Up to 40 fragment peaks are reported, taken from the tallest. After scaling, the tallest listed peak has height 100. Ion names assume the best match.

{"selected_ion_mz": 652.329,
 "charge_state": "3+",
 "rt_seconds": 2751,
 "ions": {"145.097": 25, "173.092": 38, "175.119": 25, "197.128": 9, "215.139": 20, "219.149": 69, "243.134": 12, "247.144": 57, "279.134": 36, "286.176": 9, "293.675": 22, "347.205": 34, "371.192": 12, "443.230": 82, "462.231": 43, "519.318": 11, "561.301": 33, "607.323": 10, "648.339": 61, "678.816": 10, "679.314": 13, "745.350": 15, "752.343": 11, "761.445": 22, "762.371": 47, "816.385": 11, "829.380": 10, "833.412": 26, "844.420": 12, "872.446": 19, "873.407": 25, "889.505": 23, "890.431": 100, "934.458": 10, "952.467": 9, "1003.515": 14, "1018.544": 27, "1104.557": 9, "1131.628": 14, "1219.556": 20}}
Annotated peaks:
mz,ion
175.119,y1 +R
347.205,y3 +AT
462.231,y4 +D
561.301,y5 +V
648.339,y6 +S
762.371,y7 +N
833.412,y8 +A
890.431,y9 +G
1003.515,y10 +L
1104.557,y11 +T
247.144,b2 +VF
952.467,b9
745.350,y7-NH3
816.385,y8-NH3
873.407,y9-NH3
934.458,b9-H2O
219.149,a2
145.097,int. AT-CO
173.092,int. AT
197.128,int. TL-H2O
215.139,int. TL
Sequences that fit:
* VFLSTTSDTLGANSVDATR | near certain
Modified residues: none
Elemental formula: C82H135N23O32
Share of listed intensity explained: 64%
Bond coverage: 11 of 18
Source protein: Polysaccharide chain length determinant N-terminal domain-containing protein (FRAAL6249, Q0RCF3)
Taxon: Frankia alni
Precursor neutral mass: 1953.965 Da
Residues the ladder does not order: V1-F2, L3-D8, A17-T18

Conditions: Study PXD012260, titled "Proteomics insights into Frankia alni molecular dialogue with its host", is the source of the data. The sample was prepared from Frankia alni ACN14a. Experimental condition: strain: ACN14a. The digesting enzyme was trypsin. Tandem mass spectra were obtained on Q Exactive.